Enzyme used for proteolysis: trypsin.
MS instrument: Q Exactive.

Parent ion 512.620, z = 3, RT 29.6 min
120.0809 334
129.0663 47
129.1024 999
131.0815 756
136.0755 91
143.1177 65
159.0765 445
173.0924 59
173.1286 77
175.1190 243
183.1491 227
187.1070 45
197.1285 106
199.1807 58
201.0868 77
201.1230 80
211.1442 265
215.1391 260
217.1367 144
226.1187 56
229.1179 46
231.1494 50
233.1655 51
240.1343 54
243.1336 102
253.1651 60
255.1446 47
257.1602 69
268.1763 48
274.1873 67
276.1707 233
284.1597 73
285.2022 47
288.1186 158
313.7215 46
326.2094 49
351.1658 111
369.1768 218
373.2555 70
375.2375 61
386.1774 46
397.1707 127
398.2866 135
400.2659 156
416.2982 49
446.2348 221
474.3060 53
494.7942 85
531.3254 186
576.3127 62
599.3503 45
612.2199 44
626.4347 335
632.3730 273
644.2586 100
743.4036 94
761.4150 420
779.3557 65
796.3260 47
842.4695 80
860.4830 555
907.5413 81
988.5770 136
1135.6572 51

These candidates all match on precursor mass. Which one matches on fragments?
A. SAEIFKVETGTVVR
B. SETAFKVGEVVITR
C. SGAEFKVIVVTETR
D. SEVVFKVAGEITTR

SAEIFKVETGTVVR, candidate A.

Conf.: 99%
Interpreted peaks: 131.0815 is a2; 860.4830 is y8; 159.0765 is b2; 761.4150 is y7; 120.0809 is imm(F); 632.3730 is y6; 215.1391 is internal EI-CO; 175.1190 is y1; 276.1707 is internal FK; 531.3254 is y5; 288.1186 is b3; 988.5770 is y9; 243.1336 is internal EI; 743.4036 is y7-H2O; 494.7942 is y9 2+; 842.4695 is y8-H2O; 201.1230 is internal TV; 173.1286 is internal TV-CO; 201.0868 is internal AE; 373.2555 is y3; 257.1602 is y2-NH3; 274.1873 is y2; 375.2375 is internal FKV; 173.0924 is internal AE-CO; 474.3060 is y4; 1135.6572 is y10; 229.1179 is internal VE